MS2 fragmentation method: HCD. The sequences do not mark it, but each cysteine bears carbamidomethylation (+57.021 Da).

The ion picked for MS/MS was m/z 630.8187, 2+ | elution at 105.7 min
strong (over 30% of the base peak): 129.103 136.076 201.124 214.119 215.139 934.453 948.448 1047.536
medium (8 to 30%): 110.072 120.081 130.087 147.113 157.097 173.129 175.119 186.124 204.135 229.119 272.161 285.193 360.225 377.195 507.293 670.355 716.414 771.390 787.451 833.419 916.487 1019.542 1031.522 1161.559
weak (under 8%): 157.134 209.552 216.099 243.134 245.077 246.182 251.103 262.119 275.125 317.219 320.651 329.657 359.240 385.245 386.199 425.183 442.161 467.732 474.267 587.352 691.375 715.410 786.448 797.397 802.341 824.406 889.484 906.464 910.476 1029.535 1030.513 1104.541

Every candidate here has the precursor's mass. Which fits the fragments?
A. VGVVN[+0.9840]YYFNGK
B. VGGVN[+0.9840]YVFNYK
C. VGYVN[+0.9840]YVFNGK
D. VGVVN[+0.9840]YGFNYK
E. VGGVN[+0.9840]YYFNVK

(E)

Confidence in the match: high, 99%
Peak assignments: 120.081 [F immonium] | 129.103 [a2] | 130.087 [y1-NH3] | 136.076 [Y immonium] | 147.113 [y1] | 157.097 [b2] | 186.124 [a3] | 214.119 [b3] | 246.182 [y2] | 360.225 [y3] | 425.183 [internal YFN] | 442.161 [internal N[+0.9840]YY] | 507.293 [y4] | 670.355 [y5] | 833.419 [y6] | 948.448 [y7] | 1104.541 [y9] | 1161.559 [y10]